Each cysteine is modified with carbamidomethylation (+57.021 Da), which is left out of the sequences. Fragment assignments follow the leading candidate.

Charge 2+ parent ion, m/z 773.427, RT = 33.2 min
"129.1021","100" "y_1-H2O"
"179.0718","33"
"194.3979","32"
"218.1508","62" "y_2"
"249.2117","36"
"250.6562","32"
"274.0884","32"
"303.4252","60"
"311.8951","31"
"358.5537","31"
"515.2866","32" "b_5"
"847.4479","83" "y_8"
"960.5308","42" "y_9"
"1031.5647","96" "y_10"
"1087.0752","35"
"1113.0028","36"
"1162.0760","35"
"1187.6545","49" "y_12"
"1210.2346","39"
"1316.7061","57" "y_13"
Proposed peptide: TKEGVAIGLSEKDAK, 90%
Modifications: none | Formula: C66H116N18O24 | Calculated monoisotopic mass: 1544.8410 Da | Intensity explained: 55% | Backbone bonds with an ion: 6 of 14 | Order not shown by the fragments: T1-K2, G4-V5, G8-D13, A14-K15

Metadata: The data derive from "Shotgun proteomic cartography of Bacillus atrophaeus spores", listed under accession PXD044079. The origin of the sample is Bacillus atrophaeus ATCC 9372. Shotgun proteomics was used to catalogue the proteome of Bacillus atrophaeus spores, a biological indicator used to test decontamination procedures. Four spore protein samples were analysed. The sample: strain: ATCC 9372; material: spores; extract: SDS-PAGE single band, trypsin digest. The protease used was trypsin. Spectra were acquired on Q Exactive HF.